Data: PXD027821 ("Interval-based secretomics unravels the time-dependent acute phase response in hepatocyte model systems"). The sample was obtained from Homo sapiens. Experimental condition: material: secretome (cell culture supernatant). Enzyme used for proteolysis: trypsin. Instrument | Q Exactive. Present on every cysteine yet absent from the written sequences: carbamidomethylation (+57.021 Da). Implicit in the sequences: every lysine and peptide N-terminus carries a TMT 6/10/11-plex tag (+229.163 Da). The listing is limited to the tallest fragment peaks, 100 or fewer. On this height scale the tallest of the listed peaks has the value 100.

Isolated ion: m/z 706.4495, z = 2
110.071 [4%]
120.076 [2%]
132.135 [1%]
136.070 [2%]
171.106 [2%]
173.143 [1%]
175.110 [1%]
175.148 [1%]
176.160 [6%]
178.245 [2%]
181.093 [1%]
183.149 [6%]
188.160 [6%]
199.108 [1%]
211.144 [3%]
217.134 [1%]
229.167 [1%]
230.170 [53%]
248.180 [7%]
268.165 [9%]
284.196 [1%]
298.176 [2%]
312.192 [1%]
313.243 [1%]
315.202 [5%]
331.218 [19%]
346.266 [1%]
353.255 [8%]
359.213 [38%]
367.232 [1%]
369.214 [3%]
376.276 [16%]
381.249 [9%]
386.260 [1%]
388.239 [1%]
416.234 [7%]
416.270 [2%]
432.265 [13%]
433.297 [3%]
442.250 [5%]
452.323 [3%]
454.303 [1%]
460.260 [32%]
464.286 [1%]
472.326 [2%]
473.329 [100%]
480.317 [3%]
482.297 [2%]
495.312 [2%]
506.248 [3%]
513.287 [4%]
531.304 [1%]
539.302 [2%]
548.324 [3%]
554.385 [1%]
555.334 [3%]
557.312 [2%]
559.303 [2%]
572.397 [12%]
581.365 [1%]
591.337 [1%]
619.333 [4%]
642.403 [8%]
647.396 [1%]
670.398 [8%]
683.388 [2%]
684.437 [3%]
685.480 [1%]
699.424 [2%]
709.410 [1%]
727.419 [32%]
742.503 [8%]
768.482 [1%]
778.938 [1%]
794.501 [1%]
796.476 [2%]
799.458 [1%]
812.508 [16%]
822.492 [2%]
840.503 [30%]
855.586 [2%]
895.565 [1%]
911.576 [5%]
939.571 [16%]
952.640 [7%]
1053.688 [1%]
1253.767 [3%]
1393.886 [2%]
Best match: ETPIGLVPK (99%)
Elemental formula: C60[13C]8H116N12[15N]2O17 | Share of listed intensity explained: 79% | Measured neutral mass: 1410.884 Da | Stretches of unproven order: none
Assigned peaks:
- y1, 376.276
- y2, 473.329
- y3, 572.397
- y4, 685.480
- y5, 742.503
- y6, 855.586
- y7, 952.640
- y8, 1053.688
- b1, 359.213
- b2, 460.260
- b3, 557.312
- b4, 670.398
- b5, 727.419
- b6, 840.503
- b7, 939.571
- y3-18, 554.385
- b2-18, 442.250
- b3-18, 539.302
- b5-18, 709.410
- b6-18, 822.492
- a1, 331.218
- a2, 432.265
- a4, 642.403
- a5, 699.424
- a6, 812.508
- a7, 911.576
- int. PI-28, 183.149
- int. TP, 199.108
- int. PI, 211.144
- int. PIG, 268.165
- int. IGL, 284.196
- int. TPI, 312.192
- int. GLVP, 367.232
- int. TPIG, 369.214
- int. PIGL, 381.249
- int. PIGLV, 480.317
- intact tag, 230.170